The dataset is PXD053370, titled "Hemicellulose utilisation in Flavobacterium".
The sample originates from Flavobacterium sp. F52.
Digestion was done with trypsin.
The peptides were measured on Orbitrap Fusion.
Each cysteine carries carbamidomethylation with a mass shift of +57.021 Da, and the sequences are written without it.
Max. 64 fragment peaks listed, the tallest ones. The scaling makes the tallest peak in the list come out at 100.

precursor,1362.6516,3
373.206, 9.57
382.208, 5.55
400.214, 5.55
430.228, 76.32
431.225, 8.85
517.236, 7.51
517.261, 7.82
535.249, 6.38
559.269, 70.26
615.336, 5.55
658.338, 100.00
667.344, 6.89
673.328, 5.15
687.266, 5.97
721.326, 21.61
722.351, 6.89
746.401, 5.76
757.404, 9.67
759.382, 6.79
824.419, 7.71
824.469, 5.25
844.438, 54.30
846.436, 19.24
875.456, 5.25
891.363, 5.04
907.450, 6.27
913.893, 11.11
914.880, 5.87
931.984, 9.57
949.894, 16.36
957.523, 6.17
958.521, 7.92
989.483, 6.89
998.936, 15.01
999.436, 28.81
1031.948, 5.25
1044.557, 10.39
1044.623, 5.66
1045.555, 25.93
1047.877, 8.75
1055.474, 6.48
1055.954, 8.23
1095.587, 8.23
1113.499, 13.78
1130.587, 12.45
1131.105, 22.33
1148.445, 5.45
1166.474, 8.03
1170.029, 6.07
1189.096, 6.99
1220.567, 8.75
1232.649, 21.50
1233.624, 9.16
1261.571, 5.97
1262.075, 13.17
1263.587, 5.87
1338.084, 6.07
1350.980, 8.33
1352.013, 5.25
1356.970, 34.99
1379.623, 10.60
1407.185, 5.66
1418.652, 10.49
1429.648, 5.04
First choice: GYVTNWGEGSDPADDYVAVLDLTTNTVTSSISVVEGPEK
Estimated probability: 0.90
Share of listed intensity explained: 49% | Observed mass: 4084.933 Da | Residues whose order the peaks leave open: G1-N5, G7-D11, P12-V17, A18-T23, T24-S29, P37-K39
Peak identities: y3 (373.21), y4 (430.23), y5 (559.27), y6 (658.34), y7 (757.40), y8 (844.44), y9 (957.52), y10 (1044.56), y16²⁺ (824.42), y22²⁺ (1130.59), b5 (535.25), b6 (721.33), b11 (1166.47), b5-H2O (517.24), parent-NH3³⁺ (1356.97)